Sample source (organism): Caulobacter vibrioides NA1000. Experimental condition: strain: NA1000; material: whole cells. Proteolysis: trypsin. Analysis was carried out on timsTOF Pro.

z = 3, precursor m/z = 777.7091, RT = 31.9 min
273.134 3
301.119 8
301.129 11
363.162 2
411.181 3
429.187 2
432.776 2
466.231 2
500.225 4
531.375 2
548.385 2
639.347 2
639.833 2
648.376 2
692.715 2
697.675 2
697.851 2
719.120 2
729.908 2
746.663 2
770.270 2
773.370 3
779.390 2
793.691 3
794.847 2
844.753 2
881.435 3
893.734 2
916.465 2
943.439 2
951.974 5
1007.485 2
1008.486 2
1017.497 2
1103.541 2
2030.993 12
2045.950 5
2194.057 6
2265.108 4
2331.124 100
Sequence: HYQAAGPVDDNVLRDNYIDR
Estimated probability: 0.60
Measured neutral mass: 2330.105 Da
What each peak is:
| m/z | ion |
|---|---|
| 916.47 | y16++ |
| 951.97 | y17++ +A |
| 2030.99 | y18 +Q |
| 2194.06 | y19 +Y |
| 301.13 | b2 +HY |
| 429.19 | b3 +Q |
| 500.23 | b4 +A |
| 943.44 | y17-NH3++ |
| 1007.49 | y18-NH3++ |
| 411.18 | b3-H2O |
| 273.13 | a2 |
| 2331.12 | precursor |